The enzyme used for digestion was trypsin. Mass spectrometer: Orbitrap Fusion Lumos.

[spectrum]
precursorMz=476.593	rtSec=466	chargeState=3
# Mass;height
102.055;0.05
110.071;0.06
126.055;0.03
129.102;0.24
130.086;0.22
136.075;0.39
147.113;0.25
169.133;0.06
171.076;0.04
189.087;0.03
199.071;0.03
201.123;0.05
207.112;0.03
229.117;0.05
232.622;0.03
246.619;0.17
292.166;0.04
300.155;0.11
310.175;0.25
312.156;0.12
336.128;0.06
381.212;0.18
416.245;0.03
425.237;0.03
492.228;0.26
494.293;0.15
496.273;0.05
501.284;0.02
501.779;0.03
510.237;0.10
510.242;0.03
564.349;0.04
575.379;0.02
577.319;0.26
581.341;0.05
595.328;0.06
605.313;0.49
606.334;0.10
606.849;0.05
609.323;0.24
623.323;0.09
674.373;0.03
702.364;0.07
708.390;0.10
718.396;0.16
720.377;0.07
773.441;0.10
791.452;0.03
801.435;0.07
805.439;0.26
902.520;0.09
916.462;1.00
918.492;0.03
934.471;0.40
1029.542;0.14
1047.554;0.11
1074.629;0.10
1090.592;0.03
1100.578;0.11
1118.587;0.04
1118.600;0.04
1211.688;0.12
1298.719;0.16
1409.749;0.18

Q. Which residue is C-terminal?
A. K = lysine.

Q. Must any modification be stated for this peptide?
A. No modification to report.

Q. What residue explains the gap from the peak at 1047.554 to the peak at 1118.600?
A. That is a gap of 71.046, so it matches alanine (A) (residue mass 71.037).

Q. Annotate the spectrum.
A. y(1) +K at 147.113 | y(2) +Y at 310.175 | y(3) +A at 381.212 | y(4) +I at 494.293 | y(5) +D at 609.323 | y(6) +V at 708.390 | y(7) +P at 805.439 | y(9) +RL at 1074.629 | y(10) +H at 1211.688 | y(11) +S at 1298.719 | b(4) at 510.242 | b(5) +L at 623.323 | b(6) +P at 720.377 | b(8) +VD at 934.471 | b(9) +I at 1047.554 | b(10) +A at 1118.600 | y(1)-H2O at 129.102 | y(1)-NH3 at 130.086 | y(2)-H2O at 292.166 | b(2)-H2O at 199.071 | b(3)-H2O at 336.128 | b(4)-H2O at 492.228 | b(4)-H2O²⁺ at 246.619 | b(5)-H2O at 605.313 | b(6)-H2O at 702.364 | b(7)-H2O at 801.435 | b(8)-H2O at 916.462 | b(9)-H2O at 1029.542 | b(10)-H2O at 1100.578 | a(1) at 102.055 | a(2) at 189.087 | a(5) at 595.328 | a(10) at 1090.592 | int(DI-CO) at 201.123 | int(DI) at 229.117 | int(DIA) at 300.155 | int(PVD) at 312.156 | int(LPVD) at 425.237 | int(PVDIA) at 496.273 | imm H at 110.071 | imm Y at 136.075

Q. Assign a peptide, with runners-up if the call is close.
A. ESHRLPVDIAYK
Confidence: 99%